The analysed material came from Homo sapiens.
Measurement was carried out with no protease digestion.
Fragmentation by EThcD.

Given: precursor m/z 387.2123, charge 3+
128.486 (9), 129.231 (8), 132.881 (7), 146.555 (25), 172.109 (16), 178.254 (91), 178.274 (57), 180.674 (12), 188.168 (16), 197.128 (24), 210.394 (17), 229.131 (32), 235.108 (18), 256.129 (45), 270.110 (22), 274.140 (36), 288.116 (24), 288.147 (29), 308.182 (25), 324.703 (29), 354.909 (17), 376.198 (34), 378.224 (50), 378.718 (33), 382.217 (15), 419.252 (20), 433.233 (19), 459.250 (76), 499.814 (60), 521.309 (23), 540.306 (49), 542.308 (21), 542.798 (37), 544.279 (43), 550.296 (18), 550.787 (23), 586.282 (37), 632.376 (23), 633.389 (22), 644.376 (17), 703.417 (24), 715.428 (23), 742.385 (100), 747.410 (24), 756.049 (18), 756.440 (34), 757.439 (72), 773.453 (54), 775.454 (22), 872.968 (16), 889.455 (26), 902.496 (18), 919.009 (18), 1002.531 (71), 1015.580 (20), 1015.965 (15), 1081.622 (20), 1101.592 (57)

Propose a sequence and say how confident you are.
* ELGPDGRFLR - 99%

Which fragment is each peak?
ion	m/z
c7	742.385
y8^2+	459.250
c9	1002.531
c6	586.282
y5^2+	324.703
c8	889.455
z6	747.410
z5	632.376
internal GPD	270.110
z3	419.252
y6^2+	382.217

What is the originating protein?
HLA class I histocompatibility antigen, alpha chain E (HLA-E, P13747), residues 123 to 132.

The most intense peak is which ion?
The peak at m/z 742.385 is the ion c7, which here means the first 7 residues (ELGPDGR), charge 1+.